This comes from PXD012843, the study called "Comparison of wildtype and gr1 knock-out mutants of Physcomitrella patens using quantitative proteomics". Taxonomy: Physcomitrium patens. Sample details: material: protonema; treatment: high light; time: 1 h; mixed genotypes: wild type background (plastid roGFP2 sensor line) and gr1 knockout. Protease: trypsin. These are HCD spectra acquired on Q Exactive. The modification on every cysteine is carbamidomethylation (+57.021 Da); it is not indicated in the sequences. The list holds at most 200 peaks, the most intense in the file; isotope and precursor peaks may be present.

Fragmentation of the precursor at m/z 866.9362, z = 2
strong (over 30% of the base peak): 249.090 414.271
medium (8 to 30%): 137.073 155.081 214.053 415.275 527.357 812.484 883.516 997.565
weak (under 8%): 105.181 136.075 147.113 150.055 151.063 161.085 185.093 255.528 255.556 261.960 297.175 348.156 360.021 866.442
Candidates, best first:
- TM(+15.99)VDCLNAN(+0.98)GILPGIK (50%)
- TM(+15.99)VDCLNAN(+0.98)GIIPGIK (50%)
Annotation (top candidate): 414.271 = y(4), 249.090 = b(2), 997.565 = y(10), 883.516 = y(9), 415.275 = y(4) iso1, 812.484 = y(8), 155.081 = int. PG, 527.357 = y(5), 147.113 = y(1), 185.093 = b(2)-CH4SO, 348.156 = b(3)